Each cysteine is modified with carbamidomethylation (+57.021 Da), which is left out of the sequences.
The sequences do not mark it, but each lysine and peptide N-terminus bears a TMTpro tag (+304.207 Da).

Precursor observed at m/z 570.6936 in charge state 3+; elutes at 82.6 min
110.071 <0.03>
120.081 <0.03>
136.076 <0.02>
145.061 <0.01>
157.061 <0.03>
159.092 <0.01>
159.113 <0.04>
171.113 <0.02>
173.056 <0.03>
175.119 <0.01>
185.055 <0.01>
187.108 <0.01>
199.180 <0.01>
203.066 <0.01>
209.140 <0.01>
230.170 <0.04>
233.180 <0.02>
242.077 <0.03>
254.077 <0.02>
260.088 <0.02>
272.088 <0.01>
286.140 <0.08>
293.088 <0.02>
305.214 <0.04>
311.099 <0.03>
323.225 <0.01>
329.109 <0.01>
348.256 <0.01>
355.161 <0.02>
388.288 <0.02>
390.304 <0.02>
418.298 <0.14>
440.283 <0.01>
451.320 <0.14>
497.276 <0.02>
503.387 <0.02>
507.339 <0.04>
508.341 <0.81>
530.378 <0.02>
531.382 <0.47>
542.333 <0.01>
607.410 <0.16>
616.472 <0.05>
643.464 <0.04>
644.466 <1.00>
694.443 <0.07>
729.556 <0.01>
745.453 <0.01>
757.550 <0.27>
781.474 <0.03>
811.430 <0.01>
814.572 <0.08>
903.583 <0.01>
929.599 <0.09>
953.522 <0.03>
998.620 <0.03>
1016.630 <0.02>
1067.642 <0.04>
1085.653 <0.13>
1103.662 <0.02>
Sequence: ILIIGN[+0.9840]SSVGK - 65%; or LLIIGN[+0.9840]SSVGK - 30%
Leucine and isoleucine cannot be told apart here.
Observed mass: 1709.059 Da
Explained peaks (first sequence):
110.071 <0.03> "unknown"
120.081 <0.03> "unknown"
136.076 <0.02> "unknown"
145.061 <0.01> "internal-GN[+0.9840]-CO"
157.061 <0.03> "unknown"
159.092 <0.01> "unknown"
159.113 <0.04> "internal-SV-CO"
171.113 <0.02> "internal-IG"
173.056 <0.03> "internal-GN[+0.9840]"
175.119 <0.01> "unknown"
185.055 <0.01> "internal-N[+0.9840]S-H2O"
187.108 <0.01> "internal-SV"
199.180 <0.01> "unknown"
203.066 <0.01> "internal-N[+0.9840]S"
209.140 <0.01> "unknown"
230.170 <0.04> "unknown"
233.180 <0.02> "unknown"
242.077 <0.03> "internal-GN[+0.9840]S-H2O"
254.077 <0.02> "unknown"
260.088 <0.02> "internal-GN[+0.9840]S"
272.088 <0.01> "unknown"
286.140 <0.08> "internal-IGN[+0.9840]"
293.088 <0.02> "unknown"
305.214 <0.04> "intact tag"
311.099 <0.03> "unknown"
323.225 <0.01> "unknown"
329.109 <0.01> "unknown"
348.256 <0.01> "unknown"
355.161 <0.02> "unknown"
388.288 <0.02> "unknown"
390.304 <0.02> "a1"
418.298 <0.14> "b1"
440.283 <0.01> "unknown"
451.320 <0.14> "y1"
497.276 <0.02> "unknown"
503.387 <0.02> "a2"
507.339 <0.04> "unknown"
508.341 <0.81> "y2"
530.378 <0.02> "unknown"
531.382 <0.47> "b2"
542.333 <0.01> "unknown"
607.410 <0.16> "y3"
616.472 <0.05> "a3"
643.464 <0.04> "unknown"
644.466 <1.00> "b3"
694.443 <0.07> "y4"
729.556 <0.01> "a4"
745.453 <0.01> "unknown"
757.550 <0.27> "b4"
781.474 <0.03> "y5"
811.430 <0.01> "unknown"
814.572 <0.08> "b5"
903.583 <0.01> "unknown"
929.599 <0.09> "b6"
953.522 <0.03> "y7"
998.620 <0.03> "b7-H2O"
1016.630 <0.02> "b7"
1067.642 <0.04> "unknown"
1085.653 <0.13> "b8-H2O"
1103.662 <0.02> "b8"

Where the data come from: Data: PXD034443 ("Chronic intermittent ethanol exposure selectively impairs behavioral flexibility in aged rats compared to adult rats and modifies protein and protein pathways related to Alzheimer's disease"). Species sampled: Rattus norvegicus. Peptides were generated by digestion with trypsin. Source instrument: Q Exactive HF.